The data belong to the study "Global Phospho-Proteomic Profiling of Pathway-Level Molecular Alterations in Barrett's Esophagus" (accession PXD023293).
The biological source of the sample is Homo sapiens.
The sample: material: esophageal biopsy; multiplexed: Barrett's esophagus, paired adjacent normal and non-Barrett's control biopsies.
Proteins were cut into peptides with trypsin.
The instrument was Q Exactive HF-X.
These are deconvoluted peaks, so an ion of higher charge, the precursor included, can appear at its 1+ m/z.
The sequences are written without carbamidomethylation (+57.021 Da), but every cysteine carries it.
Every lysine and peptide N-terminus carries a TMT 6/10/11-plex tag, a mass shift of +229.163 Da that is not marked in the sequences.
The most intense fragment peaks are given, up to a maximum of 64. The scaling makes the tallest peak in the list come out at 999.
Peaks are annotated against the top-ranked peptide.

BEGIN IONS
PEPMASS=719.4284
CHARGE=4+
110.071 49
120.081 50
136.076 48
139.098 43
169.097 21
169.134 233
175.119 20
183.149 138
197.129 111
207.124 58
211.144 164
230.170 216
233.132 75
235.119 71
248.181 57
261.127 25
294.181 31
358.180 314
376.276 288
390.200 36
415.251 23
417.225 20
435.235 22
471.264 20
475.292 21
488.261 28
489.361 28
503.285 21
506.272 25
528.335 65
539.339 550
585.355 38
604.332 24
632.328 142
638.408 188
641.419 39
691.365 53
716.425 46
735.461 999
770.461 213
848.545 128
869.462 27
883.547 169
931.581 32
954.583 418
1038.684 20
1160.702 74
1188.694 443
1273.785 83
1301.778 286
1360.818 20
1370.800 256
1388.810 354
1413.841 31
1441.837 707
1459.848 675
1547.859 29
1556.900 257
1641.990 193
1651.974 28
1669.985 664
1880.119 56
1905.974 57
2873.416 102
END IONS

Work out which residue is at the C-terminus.
Lysine, written K.

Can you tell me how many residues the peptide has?
The peptide is 22 residues long.

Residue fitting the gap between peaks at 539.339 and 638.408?
A difference of 99.069 is observed; it matches valine (V), residue mass 99.068.

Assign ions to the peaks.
{"376.276": "y(1)+ +K", "539.339": "y(2)+ +Y", "638.408": "y(3)+ +V", "735.461": "y(4)+ +P", "848.545": "y(5)+ +L", "415.251": "b(2)+ +AN", "528.335": "b(3)+ +L", "641.419": "b(4)+ +L", "770.461": "b(5)+ +E", "883.547": "b(6)+ +I", "954.583": "b(7)+ +A", "1188.694": "b(9)+ +PH", "1301.778": "b(10)+ +L", "1388.810": "b(11)+ +S", "1459.848": "b(12)+ +A", "1556.900": "b(13)+ +P", "1669.985": "b(14)+ +L", "1880.119": "b(16)+ +PI", "931.581": "y(6)-CH4SO+", "1370.800": "b(11)-H2O+", "1441.837": "b(12)-H2O+", "1651.974": "b(14)-H2O+", "1160.702": "a(9)+", "1273.785": "a(10)+", "1360.818": "a(11)+", "1641.990": "a(14)+", "169.097": "int AP", "169.134": "int PV-CO", "183.149": "int PL-CO", "197.129": "int PV", "207.124": "int PH-CO", "211.144": "int PL", "233.132": "int IM[Oxidation]-CO", "235.119": "int PH", "261.127": "int IM[Oxidation]", "358.180": "int PIM[Oxidation]", "435.235": "int PHLS", "471.264": "int LPIM[Oxidation]", "506.272": "int PHLSA", "110.071": "imm H", "136.076": "imm Y", "230.170": "cleaved tag"}

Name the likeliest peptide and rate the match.
1) ANLLEIAPHLSAPLPIM[Oxidation]LPVYK	near certain